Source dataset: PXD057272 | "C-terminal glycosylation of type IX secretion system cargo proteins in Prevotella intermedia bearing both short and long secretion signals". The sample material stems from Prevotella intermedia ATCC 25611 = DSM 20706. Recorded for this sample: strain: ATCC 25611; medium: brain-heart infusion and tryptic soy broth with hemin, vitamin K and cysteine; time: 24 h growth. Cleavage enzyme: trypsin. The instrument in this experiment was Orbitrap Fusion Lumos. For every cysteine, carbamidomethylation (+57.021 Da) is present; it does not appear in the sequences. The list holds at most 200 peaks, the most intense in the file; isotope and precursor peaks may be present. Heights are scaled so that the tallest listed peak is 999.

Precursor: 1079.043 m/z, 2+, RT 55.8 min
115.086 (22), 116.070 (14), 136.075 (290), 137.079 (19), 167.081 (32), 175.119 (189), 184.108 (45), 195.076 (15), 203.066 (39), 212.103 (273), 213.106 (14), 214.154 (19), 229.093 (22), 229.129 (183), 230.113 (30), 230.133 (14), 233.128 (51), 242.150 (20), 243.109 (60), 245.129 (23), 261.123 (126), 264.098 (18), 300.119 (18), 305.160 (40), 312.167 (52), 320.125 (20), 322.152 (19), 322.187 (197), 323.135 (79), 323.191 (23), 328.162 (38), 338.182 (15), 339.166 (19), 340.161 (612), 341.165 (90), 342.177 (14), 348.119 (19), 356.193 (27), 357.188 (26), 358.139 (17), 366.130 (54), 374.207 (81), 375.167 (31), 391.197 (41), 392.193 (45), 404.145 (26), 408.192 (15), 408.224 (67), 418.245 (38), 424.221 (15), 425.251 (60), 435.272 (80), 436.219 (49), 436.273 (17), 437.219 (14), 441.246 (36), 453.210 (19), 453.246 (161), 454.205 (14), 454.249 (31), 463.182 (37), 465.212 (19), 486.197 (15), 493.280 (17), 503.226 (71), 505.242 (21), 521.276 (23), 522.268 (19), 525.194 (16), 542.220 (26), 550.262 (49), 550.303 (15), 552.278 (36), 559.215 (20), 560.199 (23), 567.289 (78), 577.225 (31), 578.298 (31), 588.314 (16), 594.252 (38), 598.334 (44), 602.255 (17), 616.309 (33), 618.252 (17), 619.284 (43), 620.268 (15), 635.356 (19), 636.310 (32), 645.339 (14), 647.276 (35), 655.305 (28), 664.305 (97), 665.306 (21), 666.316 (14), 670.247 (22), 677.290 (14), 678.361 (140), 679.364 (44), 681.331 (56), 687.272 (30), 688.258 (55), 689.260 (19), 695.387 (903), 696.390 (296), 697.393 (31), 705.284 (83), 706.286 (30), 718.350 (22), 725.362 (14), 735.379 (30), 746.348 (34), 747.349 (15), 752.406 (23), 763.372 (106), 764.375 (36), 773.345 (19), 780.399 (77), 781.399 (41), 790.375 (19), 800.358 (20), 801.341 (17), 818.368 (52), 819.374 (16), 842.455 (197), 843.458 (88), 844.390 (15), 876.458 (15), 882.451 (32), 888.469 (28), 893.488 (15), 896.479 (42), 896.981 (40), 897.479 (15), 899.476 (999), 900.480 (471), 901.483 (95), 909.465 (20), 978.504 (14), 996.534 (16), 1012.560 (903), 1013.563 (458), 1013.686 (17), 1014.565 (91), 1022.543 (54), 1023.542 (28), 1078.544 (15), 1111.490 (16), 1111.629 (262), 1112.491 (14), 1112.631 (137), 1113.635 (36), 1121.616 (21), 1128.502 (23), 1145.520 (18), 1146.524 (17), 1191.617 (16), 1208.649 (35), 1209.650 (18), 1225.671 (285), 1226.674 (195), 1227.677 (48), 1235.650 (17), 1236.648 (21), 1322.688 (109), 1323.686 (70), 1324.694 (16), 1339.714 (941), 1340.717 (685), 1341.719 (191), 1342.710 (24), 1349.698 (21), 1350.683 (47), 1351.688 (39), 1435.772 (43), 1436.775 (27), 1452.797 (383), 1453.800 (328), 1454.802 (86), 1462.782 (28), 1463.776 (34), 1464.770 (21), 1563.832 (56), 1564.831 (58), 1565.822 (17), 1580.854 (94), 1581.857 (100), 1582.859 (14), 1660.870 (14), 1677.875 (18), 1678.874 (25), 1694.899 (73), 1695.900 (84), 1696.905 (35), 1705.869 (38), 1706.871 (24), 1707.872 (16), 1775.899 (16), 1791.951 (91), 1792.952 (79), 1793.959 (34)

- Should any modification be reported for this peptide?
  No modification to report.

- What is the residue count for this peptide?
  18 residues long.

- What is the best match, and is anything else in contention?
  SDYPNQINNVIGFPYIFR
Confidence in the match: almost certain
Not ruled out: -

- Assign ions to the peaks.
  {"136.08": "imm Y", "137.08": "imm Y M+1", "175.12": "y1+", "184.11": "PN-CO internal", "203.07": "b2+", "212.10": "PN internal", "213.11": "PN internal M+1", "214.15": "QI-CO internal", "229.09": "NN internal", "233.13": "YP-CO internal", "242.15": "QI internal", "243.11": "NQ internal", "245.13": "FP internal", "261.12": "YP internal", "305.16": "y2-NH3+", "322.19": "y2+", "323.19": "y2+ M+1", "328.16": "NNV internal", "340.16": "PNQ internal", "341.17": "PNQ internal M+1", "342.18": "INN internal", "348.12": "b3-H2O+", "356.19": "NQI internal", "366.13": "b3+", "374.21": "PYI internal", "375.17": "YPN internal", "408.19": "FPY internal", "418.25": "y3-NH3+", "424.22": "YIF internal", "435.27": "y3+", "436.27": "y3+ M+1", "441.25": "INNV internal", "453.25": "PNQI internal", "454.25": "PNQI internal M+1", "463.18": "b4+", "465.21": "GFPY internal", "503.23": "YPNQ internal", "521.28": "FPYI internal", "559.22": "b5-H2O+", "560.20": "b5-NH3+", "567.29": "PNQIN internal", "577.23": "b5+", "598.33": "y4+", "677.29": "a6+", "678.36": "y5-NH3+", "679.36": "y5-NH3+ M+1", "681.33": "PNQINN internal", "687.27": "b6-H2O+", "688.26": "b6-NH3+", "689.26": "b6-NH3+ M+1", "695.39": "y5+", "696.39": "y5+ M+1", "697.39": "y5+ M+2", "705.28": "b6+", "706.29": "b6+ M+1", "790.38": "a7+", "800.36": "b7-H2O+", "801.34": "b7-NH3+", "818.37": "b7+", "819.37": "b7+ M+1", "842.46": "y6+", "843.46": "y6+ M+1", "882.45": "y7-NH3+", "896.48": "y15++", "896.98": "y15++ M+1", "897.48": "y15++ M+2", "899.48": "y7+", "900.48": "y7+ M+1", "901.48": "y7+ M+2", "1012.56": "y8+", "1013.56": "y8+ M+1", "1014.57": "y8+ M+2", "1111.63": "y9+", "1112.63": "y9+ M+1", "1113.64": "y9+ M+2", "1128.50": "b10-NH3+", "1145.52": "b10+", "1146.52": "b10+ M+1", "1208.65": "y10-NH3+", "1209.65": "y10-NH3+ M+1", "1225.67": "y10+", "1226.67": "y10+ M+1", "1227.68": "y10+ M+2", "1322.69": "y11-NH3+", "1323.69": "y11-NH3+ M+1", "1324.69": "y11-NH3+ M+2", "1339.71": "y11+", "1340.72": "y11+ M+1", "1341.72": "y11+ M+2", "1435.77": "y12-NH3+", "1436.78": "y12-NH3+ M+1", "1452.80": "y12+", "1453.80": "y12+ M+1", "1454.80": "y12+ M+2", "1563.83": "y13-NH3+", "1564.83": "y13-NH3+ M+1", "1565.82": "y13-NH3+ M+2", "1580.85": "y13+", "1581.86": "y13+ M+1", "1582.86": "y13+ M+2", "1677.88": "y14-NH3+", "1678.87": "y14-NH3+ M+1", "1694.90": "y14+", "1695.90": "y14+ M+1", "1696.91": "y14+ M+2", "1791.95": "y15+", "1792.95": "y15+ M+1", "1793.96": "y15+ M+2"}

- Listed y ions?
  y1, y2, y3, y4, y5, y6, y7, y8, y9, y10, y11, y12, y13, y14 and y15.